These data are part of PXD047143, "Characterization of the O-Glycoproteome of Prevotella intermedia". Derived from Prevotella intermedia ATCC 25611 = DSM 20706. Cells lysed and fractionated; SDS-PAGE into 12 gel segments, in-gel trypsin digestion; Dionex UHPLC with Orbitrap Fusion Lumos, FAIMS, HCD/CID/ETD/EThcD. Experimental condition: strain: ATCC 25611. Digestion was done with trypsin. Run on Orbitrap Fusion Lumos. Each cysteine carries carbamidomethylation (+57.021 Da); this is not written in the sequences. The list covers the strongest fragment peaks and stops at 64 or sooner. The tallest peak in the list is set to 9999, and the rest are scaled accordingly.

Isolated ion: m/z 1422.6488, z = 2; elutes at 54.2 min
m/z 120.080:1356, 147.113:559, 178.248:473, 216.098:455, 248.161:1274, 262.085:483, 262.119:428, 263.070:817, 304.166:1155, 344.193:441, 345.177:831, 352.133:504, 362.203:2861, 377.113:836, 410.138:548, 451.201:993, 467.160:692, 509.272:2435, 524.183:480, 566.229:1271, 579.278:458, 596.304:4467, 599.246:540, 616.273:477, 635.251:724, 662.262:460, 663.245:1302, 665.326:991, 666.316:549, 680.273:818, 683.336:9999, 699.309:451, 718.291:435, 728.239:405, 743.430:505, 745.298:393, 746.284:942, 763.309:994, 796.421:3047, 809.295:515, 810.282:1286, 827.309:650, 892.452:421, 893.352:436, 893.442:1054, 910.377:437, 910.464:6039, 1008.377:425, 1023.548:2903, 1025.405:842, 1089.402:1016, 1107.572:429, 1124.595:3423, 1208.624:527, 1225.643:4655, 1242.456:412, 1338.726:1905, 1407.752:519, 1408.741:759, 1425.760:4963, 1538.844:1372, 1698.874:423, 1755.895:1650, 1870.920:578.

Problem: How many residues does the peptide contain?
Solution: Its length is 25 residues.

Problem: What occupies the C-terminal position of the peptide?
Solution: K (lysine).

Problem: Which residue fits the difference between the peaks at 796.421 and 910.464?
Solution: Between the peaks lies a gap of 114.043, matching asparagine (N), for which the residue mass is 114.043.

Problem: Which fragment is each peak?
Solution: 147.113: y1 | 248.161: y2 | 362.203: y3 | 509.272: y4 | 596.304: y5 | 683.336: y6 | 796.421: y7 | 910.464: y8 | 1023.548: y9 | 1124.595: y10 | 1225.643: y11 | 1338.726: y12 | 1425.760: y13 | 1538.844: y14 | 1698.874: y15 | 1755.895: y16 | 1870.920: y17 | 304.166: b3 | 451.201: b4 | 566.229: b5 | 680.273: b6 | 827.309: b7 | 1089.402: b9 | 344.193: y3-H2O | 345.177: y3-NH3 | 579.278: y5-NH3 | 665.326: y6-H2O | 666.316: y6-NH3 | 892.452: y8-H2O | 893.442: y8-NH3 | 1107.572: y10-NH3 | 1208.624: y11-NH3 | 1407.752: y13-H2O | 1408.741: y13-NH3 | 616.273: b6-CH4SO | 662.262: b6-H2O | 663.245: b6-NH3 | 763.309: b7-CH4SO | 809.295: b7-H2O | 810.282: b7-NH3 | 910.377: b8-CH4SO | 1025.405: b9-CH4SO | 1242.456: b11-CH4SO | 216.098: int NT | 262.085: int NM[Oxidation] | 262.119: int FN | 263.070: int M[Oxidation]D | 352.133: int GFM[Oxidation] | 377.113: int M[Oxidation]DN | 410.138: int FM[Oxidation]D | 467.160: int GFM[Oxidation]D | 524.183: int FM[Oxidation]DN | 120.080: imm. F

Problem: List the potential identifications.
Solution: VGFM[Oxidation]DNM[Oxidation]FDGCISLTTLNISSFNTK
Est. probability: 0.99

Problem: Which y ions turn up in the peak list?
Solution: y1, y2, y3, y4, y5, y6, y7, y8, y9, y10, y11, y12, y13, y14, y15, y16 and y17.

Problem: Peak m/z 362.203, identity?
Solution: The ion y3 gives the peak at m/z 362.203; it corresponds to the last 3 residues (NTK), charge 1+.

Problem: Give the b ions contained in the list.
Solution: b3, b4, b5, b6, b7 and b9.

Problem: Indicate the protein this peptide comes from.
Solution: BspA family leucine-rich repeat surface protein (CTM59_03530, A0A2M8TMN9), residues 330 to 354; it is shared, with other genes numbering 8.